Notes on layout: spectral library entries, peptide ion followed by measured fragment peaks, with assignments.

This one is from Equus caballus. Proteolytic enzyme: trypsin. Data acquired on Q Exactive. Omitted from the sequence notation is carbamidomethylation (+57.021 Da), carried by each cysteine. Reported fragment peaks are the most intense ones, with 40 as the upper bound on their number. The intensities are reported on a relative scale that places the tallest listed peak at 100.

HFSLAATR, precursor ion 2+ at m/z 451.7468
130.086:8.4
136.076:36.9
141.066:13.4
147.113:10.7
152.082:12.9
155.082:9.5 "int(AT-H2O)"
158.093:24.9 "y_1-NH3"
173.092:9.8 "int(AT)"
173.129:8.1 "int(SL-CO)"
175.119:83.4 "y_1"
180.077:24.2
183.149:7.1
187.071:7.5
201.124:14.8 "int(SL)"
211.144:6.5
212.119:31.3
226.119:6.3
234.145:8.2
240.113:10.2
244.166:7.0
249.160:11.4
257.140:90.2 "a_2"
272.160:15.8 "int(SLA)"
285.135:62.9 "b_2"
301.187:6.3
305.182:7.8
321.156:6.1
324.146:9.4
330.178:16.2 "y_3-NH3"
345.225:7.7
388.219:11.8
401.215:6.8 "y_4-NH3"
418.240:12.2 "y_4"
515.320:15.2
531.324:15.3 "y_5"
600.346:8.1 "y_6-H2O"
601.331:10.3 "y_6-NH3"
618.358:100.0 "y_6"
747.418:6.2 "y_7-H2O"
765.426:76.2 "y_7"
Match confidence: 99%